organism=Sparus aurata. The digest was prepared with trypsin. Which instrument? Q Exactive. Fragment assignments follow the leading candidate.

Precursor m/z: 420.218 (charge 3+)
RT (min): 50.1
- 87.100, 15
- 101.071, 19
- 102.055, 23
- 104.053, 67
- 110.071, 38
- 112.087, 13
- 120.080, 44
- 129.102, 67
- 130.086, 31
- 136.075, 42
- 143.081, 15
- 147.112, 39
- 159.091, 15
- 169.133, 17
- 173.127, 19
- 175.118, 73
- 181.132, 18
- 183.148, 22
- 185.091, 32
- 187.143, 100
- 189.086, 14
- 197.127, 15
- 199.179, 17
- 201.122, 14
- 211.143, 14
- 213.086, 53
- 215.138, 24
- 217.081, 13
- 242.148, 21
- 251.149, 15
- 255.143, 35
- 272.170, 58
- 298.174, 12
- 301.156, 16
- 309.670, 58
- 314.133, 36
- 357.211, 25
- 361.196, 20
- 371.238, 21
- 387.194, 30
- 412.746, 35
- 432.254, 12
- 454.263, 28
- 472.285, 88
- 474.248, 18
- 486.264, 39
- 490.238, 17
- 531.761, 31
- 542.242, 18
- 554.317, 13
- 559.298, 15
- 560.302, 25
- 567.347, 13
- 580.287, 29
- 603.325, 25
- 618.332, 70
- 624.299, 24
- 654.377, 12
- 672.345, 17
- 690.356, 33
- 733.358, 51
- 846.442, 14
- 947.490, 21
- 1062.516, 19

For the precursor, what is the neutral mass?
Subtract 1.00728 from the m/z and multiply the result by 3: 1257.632 Da.

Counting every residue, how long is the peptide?
It contains 10 residues.

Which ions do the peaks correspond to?
147.112 y1, 432.254 y3, 618.332 y4, 309.670 y4²⁺, 733.358 y5, 846.442 y6, 947.490 y7, 474.248 y7²⁺, 1062.516 y8, 531.761 y8²⁺, 580.287 y9²⁺, 387.194 y9³⁺, 197.127 b2, 129.102 y1-H2O, 130.086 y1-NH3, 301.156 y4-NH3²⁺, 169.133 a2, 314.133 internal PDT, 542.242 internal PDTID, 102.055 imm(E), 112.087 imm(R-NH3), 159.091 imm(W)

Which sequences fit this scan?
VPDTIDWREK 99%